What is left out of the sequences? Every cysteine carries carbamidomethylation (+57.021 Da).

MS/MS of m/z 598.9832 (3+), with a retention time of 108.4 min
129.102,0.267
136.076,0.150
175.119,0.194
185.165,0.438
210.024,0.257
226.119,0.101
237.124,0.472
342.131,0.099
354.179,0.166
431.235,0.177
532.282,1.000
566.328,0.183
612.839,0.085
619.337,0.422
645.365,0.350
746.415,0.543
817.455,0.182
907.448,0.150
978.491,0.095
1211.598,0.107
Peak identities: [(532.282, "y4"), (746.415, "y6"), (185.165, "a2"), (645.365, "y5"), (175.119, "y1"), (566.328, "b6"), (817.455, "y7"), (431.235, "y3"), (354.179, "GPAQ internal"), (907.448, "b9"), (1211.598, "y11-H2O"), (226.119, "QP internal"), (342.131, "PDE internal"), (978.491, "b10")]
Best hit: VIGPAQPDEAATLTQQR
Match probability: 99%
Modified residues: none | Calculated mass: 1793.9272 Da | Mass error: +0.3 ppm | Matched intensity: 70% | Cleavages seen: 8 of 16 | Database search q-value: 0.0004 | Protein: Membrane protein (PP_0707, Q88PZ1) | Precursor neutral mass: 1793.928 Da

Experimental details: Sample source (organism): Pseudomonas putida KT2440. The sample: strain: PaW85 (KT2440 isogenic); material: whole cells; genotype: truA deletion; medium: M9 glucose + casamino acids; time: mid-log phase. The peptides come from proteins digested with trypsin. These spectra were measured on LTQ Orbitrap XL.